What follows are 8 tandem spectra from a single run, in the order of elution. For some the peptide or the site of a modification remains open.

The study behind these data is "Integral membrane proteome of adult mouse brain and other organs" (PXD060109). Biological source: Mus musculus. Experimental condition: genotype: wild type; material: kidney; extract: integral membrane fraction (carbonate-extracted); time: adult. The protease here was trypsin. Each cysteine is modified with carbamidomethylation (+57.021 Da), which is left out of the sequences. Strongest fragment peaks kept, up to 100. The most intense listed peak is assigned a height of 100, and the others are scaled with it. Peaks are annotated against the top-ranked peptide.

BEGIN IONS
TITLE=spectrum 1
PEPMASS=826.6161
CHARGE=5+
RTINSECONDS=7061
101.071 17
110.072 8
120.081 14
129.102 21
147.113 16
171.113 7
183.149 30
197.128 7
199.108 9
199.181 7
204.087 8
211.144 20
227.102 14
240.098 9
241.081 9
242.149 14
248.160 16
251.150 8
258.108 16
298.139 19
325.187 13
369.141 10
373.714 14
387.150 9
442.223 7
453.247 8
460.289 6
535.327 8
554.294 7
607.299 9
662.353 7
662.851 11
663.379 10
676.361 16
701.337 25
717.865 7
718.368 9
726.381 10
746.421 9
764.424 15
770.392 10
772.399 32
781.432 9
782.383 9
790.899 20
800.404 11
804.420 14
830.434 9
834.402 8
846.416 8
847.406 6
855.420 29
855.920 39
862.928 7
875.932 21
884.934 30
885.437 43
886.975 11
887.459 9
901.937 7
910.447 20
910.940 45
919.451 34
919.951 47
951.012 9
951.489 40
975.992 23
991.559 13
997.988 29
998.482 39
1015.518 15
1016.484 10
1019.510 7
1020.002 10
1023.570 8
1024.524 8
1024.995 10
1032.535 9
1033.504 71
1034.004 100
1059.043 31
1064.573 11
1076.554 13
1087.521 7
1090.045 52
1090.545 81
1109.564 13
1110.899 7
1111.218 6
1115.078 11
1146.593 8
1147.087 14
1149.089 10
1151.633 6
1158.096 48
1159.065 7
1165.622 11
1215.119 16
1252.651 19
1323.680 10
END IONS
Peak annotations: 147.11 y(1)+ +K, 460.29 y(4)+ +QGK, 676.36 y(6)+ +SE, 804.42 y(7)+ +Q, 951.49 y(8)+ +F, 1064.57 y(9)+ +I, 1165.62 y(10)+ +T, 1252.65 y(11)+ +S, 1323.68 y(12)+ +A, 662.35 y(12)++, 726.38 y(13)++ +Q, 790.90 y(14)++ +E, 855.42 y(15)++ +E, 919.45 y(16)++ +Q, 975.99 y(17)++ +I, 1032.54 y(18)++ +L, 701.34 b(6)+, 800.40 b(7)+ +V, 1016.48 b(9)+ +SE, 1087.52 b(10)+ +A, 884.93 b(16)++, 997.99 b(18)++ +PE, 1033.50 b(19)++ +A, 1090.05 b(20)++ +L, 1146.59 b(21)++ +I, 129.10 y(1)-H2O+, 717.87 y(13)-NH3++, 846.42 y(15)-H2O++, 910.45 y(16)-H2O++, 910.94 y(16)-NH3++, 1059.04 y(19)-H2O++, 875.93 b(16)-H2O++, 1025.00 b(19)-NH3++, 171.11 int GL, 199.11 int TP, 227.10 int PE, 240.10 int QE-H2O, 242.15 int LQ, 258.11 int QE, 298.14 int PEA, 369.14 int QEE-H2O, 387.15 int QEE, 101.07 immonium Q, 110.07 immonium H, 120.08 immonium F, 662.85 y(12)++ isotope, 718.37 y(13)-NH3++ isotope, 855.92 y(15)++ isotope, 885.44 b(16)++ isotope, 919.95 y(16)++ isotope, 998.48 b(18)++ isotope, 1034.00 b(19)++ isotope, 1090.55 b(20)++ isotope, 1147.09 b(21)++ isotope
Best hit: MREGLNVSEALQTHTTPEALIQEEQASTIFQSEQGKK [near certain]
Theoretical neutral mass: 4128.0434 Da
Taxon: Mus musculus

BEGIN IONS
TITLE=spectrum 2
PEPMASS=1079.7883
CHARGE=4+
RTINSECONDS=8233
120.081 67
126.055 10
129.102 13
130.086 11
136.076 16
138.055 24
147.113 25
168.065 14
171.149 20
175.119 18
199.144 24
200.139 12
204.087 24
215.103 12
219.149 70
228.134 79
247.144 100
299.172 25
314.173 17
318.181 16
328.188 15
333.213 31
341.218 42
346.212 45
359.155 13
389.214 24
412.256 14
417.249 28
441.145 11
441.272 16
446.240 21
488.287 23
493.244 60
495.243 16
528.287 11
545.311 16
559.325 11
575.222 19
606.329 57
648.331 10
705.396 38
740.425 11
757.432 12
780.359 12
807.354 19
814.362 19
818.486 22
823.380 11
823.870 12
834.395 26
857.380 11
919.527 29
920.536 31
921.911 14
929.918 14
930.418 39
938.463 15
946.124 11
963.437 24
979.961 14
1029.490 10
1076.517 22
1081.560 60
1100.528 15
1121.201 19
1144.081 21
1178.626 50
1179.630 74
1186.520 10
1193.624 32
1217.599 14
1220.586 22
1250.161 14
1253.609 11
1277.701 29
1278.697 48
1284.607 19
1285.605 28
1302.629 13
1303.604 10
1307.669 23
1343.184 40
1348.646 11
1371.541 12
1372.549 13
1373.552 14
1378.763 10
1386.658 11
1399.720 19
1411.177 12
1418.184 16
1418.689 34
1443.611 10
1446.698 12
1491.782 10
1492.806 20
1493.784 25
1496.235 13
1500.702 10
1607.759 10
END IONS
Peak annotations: 175.12 y(1)+ +R, 648.33 y(5)+, 834.40 y(7)+ +GE, 963.44 y(8)+ +E, 1076.52 y(9)+ +L, 1100.53 y(19)++, 1418.18 y(24)++, 228.13 b(2)+ +LN, 341.22 b(3)+ +L, 412.26 b(4)+ +A, 559.33 b(5)+ +F, 200.14 a(2)+, 120.08 immonium F, 136.08 immonium Y, 1418.69 y(24)++ isotope
Best hit: LNLAFVANLFNTYPCLHKPDNNDIDLNLLEGESKEER [very likely]
Theoretical neutral mass: 4315.1219 Da
Taxon: Mus musculus
Probably co-isolated: FVVAAGEDMHQVTDGSVDVVVCTLVLCSVK, 3+, precursor 1078.87. Ions: 147.11 y(1)+, 247.14 b(2)+, 333.21 y(3)+, 346.21 b(3)+, 417.25 b(4)+, 488.29 b(5)+, 493.24 y(4)+, 545.31 b(6)+, 606.33 y(5)+, 705.40 y(6)+, 818.49 y(7)+, 919.53 y(8)+, 1178.63 y(10)+, 1277.70 y(11)+, 1284.61 b(12)+, 1491.78 y(13)+

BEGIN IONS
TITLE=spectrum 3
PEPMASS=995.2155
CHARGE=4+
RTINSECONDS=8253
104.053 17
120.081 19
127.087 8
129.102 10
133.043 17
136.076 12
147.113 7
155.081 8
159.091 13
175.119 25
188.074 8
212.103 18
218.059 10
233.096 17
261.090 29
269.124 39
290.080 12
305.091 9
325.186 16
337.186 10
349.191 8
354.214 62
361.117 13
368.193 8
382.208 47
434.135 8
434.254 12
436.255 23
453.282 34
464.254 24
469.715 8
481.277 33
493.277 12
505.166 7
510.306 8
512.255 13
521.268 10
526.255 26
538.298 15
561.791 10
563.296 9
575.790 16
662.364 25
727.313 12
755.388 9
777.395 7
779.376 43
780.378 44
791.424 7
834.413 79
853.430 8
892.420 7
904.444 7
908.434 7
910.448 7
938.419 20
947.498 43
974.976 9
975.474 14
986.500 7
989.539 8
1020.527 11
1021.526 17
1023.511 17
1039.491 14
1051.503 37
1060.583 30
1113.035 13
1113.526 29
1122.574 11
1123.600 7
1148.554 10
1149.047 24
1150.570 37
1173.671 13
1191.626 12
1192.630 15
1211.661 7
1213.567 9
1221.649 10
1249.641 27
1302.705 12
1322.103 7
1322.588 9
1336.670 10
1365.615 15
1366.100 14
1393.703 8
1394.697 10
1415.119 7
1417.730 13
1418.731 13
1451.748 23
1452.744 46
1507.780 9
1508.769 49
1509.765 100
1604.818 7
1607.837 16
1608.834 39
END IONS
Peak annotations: 175.12 y(1)+ +R, 434.25 y(3)+ +MK, 563.30 y(4)+ +E, 662.36 y(5)+ +V, 777.40 y(6)+ +D, 834.41 y(7)+ +G, 947.50 y(8)+ +I, 1060.58 y(9)+ +L, 1173.67 y(10)+ +L, 1302.71 y(11)+ +E, 1417.73 y(12)+ +D, 910.45 y(15)++ +DTW, 974.98 y(16)++ +E, 1039.49 y(17)++ +E, 1113.04 y(18)++ +F, 1148.55 y(19)++ +A, 261.09 b(2)+ +ME, 938.42 b(7)+, 469.72 b(7)++, 1051.50 b(8)+ +I, 526.26 b(8)++, 1150.57 b(9)+ +V, 575.79 b(9)++, 1249.64 b(10)+ +V, 1336.67 b(11)+ +S, 1393.70 b(12)+ +G, 233.10 a(2)+, 1023.51 a(8)+, 1122.57 a(9)+, 1221.65 a(10)+, 305.09 int SGC, 325.19 int PNI, 361.12 int CEA, 434.14 int SGCE, 104.05 immonium M, 120.08 immonium F, 133.04 immonium C(cam), 136.08 immonium Y, 159.09 immonium W, 975.47 y(16)++ isotope, 1149.05 y(19)++ isotope, 1394.70 b(12)+ isotope, 1418.73 y(12)+ isotope
Best hit: MEYFRPNIVVSGCEAFEEDTWDELLIGDVEMKR [near certain]
Theoretical neutral mass: 3976.8322 Da
Taxon: Mus musculus

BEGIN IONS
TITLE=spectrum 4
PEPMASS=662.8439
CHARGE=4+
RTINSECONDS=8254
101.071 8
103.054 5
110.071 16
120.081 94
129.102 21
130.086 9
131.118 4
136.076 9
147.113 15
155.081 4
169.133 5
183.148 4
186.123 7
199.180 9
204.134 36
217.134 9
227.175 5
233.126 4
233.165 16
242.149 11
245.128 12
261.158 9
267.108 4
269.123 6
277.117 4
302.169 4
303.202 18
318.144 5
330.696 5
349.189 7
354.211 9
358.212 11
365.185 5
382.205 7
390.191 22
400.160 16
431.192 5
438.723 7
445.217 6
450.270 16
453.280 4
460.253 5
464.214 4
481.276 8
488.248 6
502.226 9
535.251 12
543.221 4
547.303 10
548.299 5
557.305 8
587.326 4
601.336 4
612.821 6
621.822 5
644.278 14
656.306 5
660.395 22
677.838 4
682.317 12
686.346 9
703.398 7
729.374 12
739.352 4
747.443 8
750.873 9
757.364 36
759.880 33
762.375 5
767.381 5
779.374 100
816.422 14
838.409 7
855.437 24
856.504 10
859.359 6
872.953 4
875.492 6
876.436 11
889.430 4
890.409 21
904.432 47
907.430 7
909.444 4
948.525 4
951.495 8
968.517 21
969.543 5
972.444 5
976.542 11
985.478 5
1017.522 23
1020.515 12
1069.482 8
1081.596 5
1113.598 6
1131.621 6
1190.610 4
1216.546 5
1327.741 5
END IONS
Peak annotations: 147.11 y(1)+ +K, 204.13 y(2)+ +G, 303.20 y(3)+ +V, 450.27 y(4)+ +F, 747.44 y(7)+ +SPI, 875.49 y(8)+ +Q, 976.54 y(9)+ +T, 1113.60 y(10)+ +H, 557.31 y(10)++, 621.82 y(11)++ +E, 686.35 y(12)++ +E, 759.88 y(13)++ +F, 816.42 y(14)++ +I, 400.16 b(3)+ +FDH, 644.28 b(5)+ +PF, 757.36 b(6)+ +L, 904.43 b(7)+ +F, 1017.52 b(8)+ +I, 129.10 y(1)-H2O+, 130.09 y(1)-NH3+, 186.12 y(2)-H2O+, 548.30 y(10)-H2O++, 612.82 y(11)-H2O++, 677.84 y(12)-NH3++, 750.87 y(13)-H2O++, 739.35 b(6)-H2O+, 729.37 a(6)+, 876.44 a(7)+, 199.18 int II-CO, 217.13 int PF-CO, 227.18 int II, 233.17 int FL-CO, 245.13 int PF, 261.16 int FL, 267.11 int EH, 277.12 int FE, 358.21 int PFL, 543.22 int FEEH, 101.07 immonium Q, 110.07 immonium H, 120.08 immonium F
Best hit: FDHPFLFIIFEEHTQSPIFVGK [toss-up] / FDHPFLFIIFEEHTQSPLFVGK [toss-up]
I/L variants: identical fragment masses.
Probably co-isolated: GPNIVGPYGILQPFADAMK, 3+, precursor 663.35. Ions: 155.08 b(2)+, 269.12 b(3)+, 349.19 y(3)+, 382.21 b(4)+, 464.21 y(4)+, 481.28 b(5)+, 535.25 y(5)+, 682.32 y(6)+, 779.37 y(7)+, 855.44 b(9)+, 907.43 y(8)+, 968.52 b(10)+, 1020.52 y(9)+, 1081.60 b(11)+

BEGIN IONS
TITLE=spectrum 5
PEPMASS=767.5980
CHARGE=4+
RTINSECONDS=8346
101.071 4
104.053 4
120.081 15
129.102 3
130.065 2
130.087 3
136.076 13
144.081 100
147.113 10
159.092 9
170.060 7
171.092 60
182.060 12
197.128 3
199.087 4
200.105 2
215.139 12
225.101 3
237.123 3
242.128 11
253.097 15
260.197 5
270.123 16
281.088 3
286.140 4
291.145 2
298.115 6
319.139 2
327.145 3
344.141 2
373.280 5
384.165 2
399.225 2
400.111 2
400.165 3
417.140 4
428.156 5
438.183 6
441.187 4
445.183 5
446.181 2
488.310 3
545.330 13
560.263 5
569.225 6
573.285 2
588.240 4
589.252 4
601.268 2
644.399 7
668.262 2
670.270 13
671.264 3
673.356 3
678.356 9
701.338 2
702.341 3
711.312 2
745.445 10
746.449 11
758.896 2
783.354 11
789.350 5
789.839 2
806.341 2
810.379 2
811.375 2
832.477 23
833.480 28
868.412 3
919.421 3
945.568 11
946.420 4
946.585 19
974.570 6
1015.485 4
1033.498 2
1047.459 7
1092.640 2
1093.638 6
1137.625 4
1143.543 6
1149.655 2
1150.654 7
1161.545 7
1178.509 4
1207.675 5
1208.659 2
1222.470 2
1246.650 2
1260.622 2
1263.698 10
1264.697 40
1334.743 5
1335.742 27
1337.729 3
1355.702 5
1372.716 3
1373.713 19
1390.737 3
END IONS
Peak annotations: 147.11 y(1)+ +K, 438.18 y(3)+ +CM, 569.23 y(4)+ +M, 670.27 y(5)+ +T, 783.35 y(6)+ +L, 946.42 y(7)+ +Y, 1047.46 y(8)+ +T, 1178.51 y(9)+ +M, 1033.50 b(9)+, 1161.55 b(10)+ +Q, 789.35 b(13)++ +WDD, 129.10 y(1)-H2O+, 130.09 y(1)-NH3+, 868.41 b(8)-H2O+, 1015.49 b(9)-H2O+, 1143.54 b(10)-H2O+, 215.14 a(2)+, 101.07 immonium Q, 104.05 immonium M, 120.08 immonium F, 136.08 immonium Y, 159.09 immonium W
Best hit: EILGDRDSFQWDDLAQMTYLTMCMK [very likely]
Theoretical neutral mass: 3066.3595 Da
Taxon: Mus musculus

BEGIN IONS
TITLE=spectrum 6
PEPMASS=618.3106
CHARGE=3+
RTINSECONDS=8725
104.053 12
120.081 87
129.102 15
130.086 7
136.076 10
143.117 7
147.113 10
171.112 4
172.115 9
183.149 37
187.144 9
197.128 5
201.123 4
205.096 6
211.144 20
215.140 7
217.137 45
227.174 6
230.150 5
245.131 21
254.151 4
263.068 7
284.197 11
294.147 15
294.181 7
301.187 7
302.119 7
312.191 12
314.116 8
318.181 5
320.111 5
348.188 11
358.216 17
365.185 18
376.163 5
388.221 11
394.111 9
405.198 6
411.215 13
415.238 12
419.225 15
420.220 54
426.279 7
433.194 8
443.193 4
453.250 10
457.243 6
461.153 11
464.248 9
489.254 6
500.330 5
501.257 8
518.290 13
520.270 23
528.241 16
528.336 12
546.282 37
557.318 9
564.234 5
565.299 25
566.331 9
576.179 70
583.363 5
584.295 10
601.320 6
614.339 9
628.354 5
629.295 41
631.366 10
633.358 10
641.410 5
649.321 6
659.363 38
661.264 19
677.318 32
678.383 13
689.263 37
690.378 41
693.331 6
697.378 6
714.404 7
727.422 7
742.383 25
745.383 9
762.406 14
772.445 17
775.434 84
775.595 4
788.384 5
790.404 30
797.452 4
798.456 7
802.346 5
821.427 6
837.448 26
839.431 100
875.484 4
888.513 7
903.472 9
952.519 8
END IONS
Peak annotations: 147.11 y(1)+ +K, 348.19 y(3)+ +NS, 419.23 y(4)+ +A, 520.27 y(5)+ +T, 633.36 y(6)+ +L, 690.38 y(7)+ +G, 837.45 y(8)+ +F, 314.12 b(3)+ +(-17.03)-QAM, 461.15 b(4)+ +M(+15.99), 576.18 b(5)+ +D, 689.26 b(6)+ +I, 802.35 b(7)+ +I, 129.10 y(1)-H2O+, 130.09 y(1)-NH3+, 661.26 a(6)+, 318.18 int LFG, 394.11 int MM(+15.99)D, 104.05 immonium M, 120.08 immonium F
Best hit: (-17.03)-QAMM(+15.99)DIITLFGLTANSK [very likely] / (-17.03)-QAM(+15.99)MDIITLFGLTANSK [long shot]
The doubt is over which residue is modified.
Theoretical neutral mass: 1851.9111 Da
Taxon: Mus musculus
Probably co-isolated: MLLMMGLLLPLTYAM(+15.99)K, 3+, precursor 619.00. Ions: 245.13 b(2)+, 294.15 y(2)+, 358.22 b(3)+, 365.19 y(3)+, 489.25 b(4)+, 629.30 y(5)+, 677.32 b(6)+, 742.38 y(6)+, 790.40 b(7)+, 839.43 y(7)+, 952.52 y(8)+

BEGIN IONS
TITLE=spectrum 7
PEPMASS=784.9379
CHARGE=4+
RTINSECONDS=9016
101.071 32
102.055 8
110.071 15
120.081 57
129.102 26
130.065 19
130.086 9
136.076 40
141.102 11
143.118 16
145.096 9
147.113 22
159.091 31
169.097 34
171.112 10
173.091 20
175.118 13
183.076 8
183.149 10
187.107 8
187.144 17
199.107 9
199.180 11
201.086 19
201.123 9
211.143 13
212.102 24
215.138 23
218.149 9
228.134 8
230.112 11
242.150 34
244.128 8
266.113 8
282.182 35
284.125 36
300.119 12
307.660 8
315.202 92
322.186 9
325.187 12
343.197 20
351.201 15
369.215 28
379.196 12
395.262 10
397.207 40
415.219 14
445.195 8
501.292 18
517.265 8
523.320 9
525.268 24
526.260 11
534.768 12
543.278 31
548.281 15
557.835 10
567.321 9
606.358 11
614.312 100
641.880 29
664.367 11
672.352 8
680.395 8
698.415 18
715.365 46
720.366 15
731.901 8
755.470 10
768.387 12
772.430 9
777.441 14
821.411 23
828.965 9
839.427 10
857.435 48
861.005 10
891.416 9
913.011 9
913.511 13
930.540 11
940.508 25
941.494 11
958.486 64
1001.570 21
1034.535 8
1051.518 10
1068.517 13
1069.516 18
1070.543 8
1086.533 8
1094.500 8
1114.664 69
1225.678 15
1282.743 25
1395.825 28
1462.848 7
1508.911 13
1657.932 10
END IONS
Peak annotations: 147.11 y(1)+ +K, 218.15 y(2)+ +A, 315.20 y(3)+ +P, 517.27 y(5)+ +SD, 614.31 y(6)+ +P, 307.66 y(6)++, 715.37 y(7)+ +T, 857.44 y(9)+ +AA, 958.49 y(10)+ +T, 1086.53 y(11)+ +Q, 201.09 b(2)+ +EA, 415.22 b(4)+ +TL, 543.28 b(5)+ +Q, 772.43 b(14)++, 828.97 b(15)++ +L, 913.01 b(17)++ +PA, 129.10 y(1)-H2O+, 130.09 y(1)-NH3+, 201.12 y(2)-NH3+, 768.39 y(8)-H2O+, 839.43 y(9)-H2O+, 1068.52 y(11)-H2O+, 1069.52 y(11)-NH3+, 534.77 y(11)-H2O++, 731.90 y(15)-H2O++, 183.08 b(2)-H2O+, 284.13 b(3)-H2O+, 397.21 b(4)-H2O+, 525.27 b(5)-H2O+, 102.06 a(1)+, 173.09 a(2)+, 244.13 int TAA, 282.18 int ALP, 300.12 int PSD, 322.19 int LHA, 325.19 int TLQ-H2O, 343.20 int TLQ, 395.26 int LPAL, 523.32 int PALIQ, 680.40 int PLLQDI, 101.07 immonium Q, 110.07 immonium H, 913.51 b(17)++ isotope
Best hit: EATLQPLLQDILHALPALIQTAATPSDPAK [near certain]
Theoretical neutral mass: 3135.7180 Da
Taxon: Mus musculus

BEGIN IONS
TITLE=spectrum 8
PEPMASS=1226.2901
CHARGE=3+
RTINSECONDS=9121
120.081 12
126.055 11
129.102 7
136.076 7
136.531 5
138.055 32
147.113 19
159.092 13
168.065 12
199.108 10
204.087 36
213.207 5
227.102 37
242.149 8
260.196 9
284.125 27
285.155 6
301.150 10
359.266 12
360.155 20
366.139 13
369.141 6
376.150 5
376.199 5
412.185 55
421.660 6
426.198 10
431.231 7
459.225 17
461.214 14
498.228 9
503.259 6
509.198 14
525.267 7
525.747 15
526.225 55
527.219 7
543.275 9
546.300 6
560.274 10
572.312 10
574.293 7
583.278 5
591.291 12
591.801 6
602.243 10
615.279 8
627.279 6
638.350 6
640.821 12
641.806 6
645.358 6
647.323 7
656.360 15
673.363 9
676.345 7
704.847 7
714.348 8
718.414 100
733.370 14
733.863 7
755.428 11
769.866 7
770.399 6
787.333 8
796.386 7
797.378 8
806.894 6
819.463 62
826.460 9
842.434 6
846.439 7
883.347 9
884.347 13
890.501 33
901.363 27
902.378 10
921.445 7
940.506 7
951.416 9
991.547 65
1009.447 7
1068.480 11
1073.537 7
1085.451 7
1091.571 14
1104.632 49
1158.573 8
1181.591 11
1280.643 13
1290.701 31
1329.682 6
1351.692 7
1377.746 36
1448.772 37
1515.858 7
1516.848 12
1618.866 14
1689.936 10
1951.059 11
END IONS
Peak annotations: 147.11 y(1)+ +K, 260.20 y(2)+ +I, 359.27 y(3)+ +V, 718.41 y(6)+ +PFD, 819.46 y(7)+ +T, 890.50 y(8)+ +A, 991.55 y(9)+ +T, 1104.63 y(10)+ +I, 1290.70 y(11)+ +W, 1377.75 y(12)+ +S, 1448.77 y(13)+ +A, 1618.87 y(15)+ +GI, 1689.94 y(16)+ +A, 1951.06 y(19)+ +GGF, 376.15 b(3)+ +(-17.03)-QYT, 602.24 b(5)+ +PE, 787.33 b(7)+ +GQ, 901.36 b(8)+ +N, 1085.45 b(10)+ +PS, 129.10 y(1)-H2O+, 883.35 b(8)-H2O+, 884.35 b(8)-NH3+, 199.11 int TP, 227.10 int PE, 242.15 int AGI, 284.13 int PEG, 285.16 int VAGG, 360.16 int PFD, 412.19 int PEGQ, 459.23 int PFDV, 526.23 int PEGQN, 543.28 int PSSATV, 572.31 int PFDVI, 120.08 immonium F, 136.08 immonium Y, 159.09 immonium W
Best hit: (-17.03)-QYTPEGQNPSSATVLVAGGFAGIASWITATPFDVIK [near certain]
Theoretical neutral mass: 3675.8461 Da
Taxon: Mus musculus